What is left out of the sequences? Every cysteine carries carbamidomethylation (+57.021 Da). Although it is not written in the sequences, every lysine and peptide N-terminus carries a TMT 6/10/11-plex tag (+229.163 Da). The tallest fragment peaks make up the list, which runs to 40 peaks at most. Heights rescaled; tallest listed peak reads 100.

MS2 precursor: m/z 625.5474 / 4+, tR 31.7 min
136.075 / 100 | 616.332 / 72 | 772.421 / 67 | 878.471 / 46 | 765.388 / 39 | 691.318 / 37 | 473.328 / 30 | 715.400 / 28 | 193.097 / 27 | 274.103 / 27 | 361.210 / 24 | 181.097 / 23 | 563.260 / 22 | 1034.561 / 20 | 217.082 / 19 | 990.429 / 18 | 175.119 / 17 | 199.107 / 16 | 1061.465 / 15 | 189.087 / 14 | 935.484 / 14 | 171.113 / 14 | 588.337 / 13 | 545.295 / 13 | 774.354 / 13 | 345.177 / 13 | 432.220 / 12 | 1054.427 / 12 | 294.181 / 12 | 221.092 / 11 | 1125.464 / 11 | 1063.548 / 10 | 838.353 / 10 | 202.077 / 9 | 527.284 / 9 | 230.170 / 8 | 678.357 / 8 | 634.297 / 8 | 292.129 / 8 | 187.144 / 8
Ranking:
1. MPSAVGYQPTLASEM(+15.99)GAMQER - good, 90%
Theoretical neutral mass: 2498.1807 Da | Mass error: -8.1 ppm | Share of listed intensity explained: 76% | Bond coverage: 15 of 20 | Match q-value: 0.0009
Labelled peaks:
136.075 / 100 immonium Y | 616.332 / 72 b4 | 772.421 / 67 b6 | 878.471 / 46 ? | 765.388 / 39 ? | 691.318 / 37 y6 | 473.328 / 30 ? | 715.400 / 28 b5 | 193.097 / 27 int(GY-CO) | 274.103 / 27 ? | 361.210 / 24 b1 | 181.097 / 23 int(PT-H2O) | 563.260 / 22 y4 | 1034.561 / 20 ? | 217.082 / 19 int(SE) | 990.429 / 18 y9-CH4SO | 175.119 / 17 y1 | 199.107 / 16 int(PT) | 1061.465 / 15 y10-CH4SO | 189.087 / 14 int(SE-CO) | 935.484 / 14 b7 | 171.113 / 14 int(AV) | 588.337 / 13 a4 | 545.295 / 13 b3 | 774.354 / 13 y7-CH4SO | 345.177 / 13 ? | 432.220 / 12 y3 | 1054.427 / 12 y9 | 294.181 / 12 ? | 221.092 / 11 int(GY) | 1125.464 / 11 y10 | 1063.548 / 10 b8 | 838.353 / 10 y7 | 202.077 / 9 ? | 527.284 / 9 b3-H2O | 230.170 / 8 intact tag | 678.357 / 8 ? | 634.297 / 8 y5 | 292.129 / 8 int(YQ) | 187.144 / 8 ?

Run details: This sample is of Chryseobacterium sp. P567 origin. Cells lysed in 8 M urea/1% SDS with sonication, BCA quantified, reduced, alkylated, digested; peptides TMT-labelled, pooled, fractionated by high-pH C18 UPLC; fractions analysed on Orbitrap Exploris 480. Experimental condition: strain: WX1; material: cells; time: 24 h; medium: doxycycline degradation medium. The protease here was trypsin. MS instrument: Orbitrap Exploris 480 | fragmentation: HCD.